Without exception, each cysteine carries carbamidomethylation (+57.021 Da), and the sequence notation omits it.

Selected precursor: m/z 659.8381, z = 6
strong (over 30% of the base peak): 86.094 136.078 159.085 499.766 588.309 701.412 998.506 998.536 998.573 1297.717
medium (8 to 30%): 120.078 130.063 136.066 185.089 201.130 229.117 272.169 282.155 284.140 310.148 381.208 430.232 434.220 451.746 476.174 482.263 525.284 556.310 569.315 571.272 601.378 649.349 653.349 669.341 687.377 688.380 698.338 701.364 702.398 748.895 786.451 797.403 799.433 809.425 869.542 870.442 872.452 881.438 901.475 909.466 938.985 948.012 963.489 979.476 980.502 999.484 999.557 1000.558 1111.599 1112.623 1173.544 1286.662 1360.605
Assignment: KNTPFLYDLVMTHALEWPSLTAQWLPDVTRPEGK - 90%
PTMs: none
Calculated mass: 3953.0186 Da
Explained intensity: 39%
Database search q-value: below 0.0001
Taxon: Homo sapiens
Residues the ladder does not order: K1-F5, L6-D8, L9-W17, P18-L20, A22-Q23, T29-R30, P31-K34
What each peak is: 998.536: y9; 86.094: imm(L/I); 499.766: y9^2; 588.309: b5; 136.078: imm(Y); 901.475: y8; 556.310: y10^2; 649.349: y11^2; 786.451: y7; 430.232: y4; 748.895: y13^2; 948.012: y17^2; 979.476: b8; 569.315: y5-NH3; 938.985: y17-H2O^2; 120.078: imm(F); 687.377: y6; 799.433: y14^2; 980.502: y9-H2O; 1111.599: y10; 525.284: internal-QWLP

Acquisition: The sample material stems from Homo sapiens. Tryptic peptides from 4 µg cell lysate, injected onto 2 m monolithic silica C18 capillary column (100 µm i.d.), 8 h gradient at 500 nL/min, TripleTOF 5600. Conditions of this sample: material: induced pluripotent stem cells; strain: 32R1-P32. Enzymatic digestion was performed using trypsin. The measurements were made on TripleTOF 5600.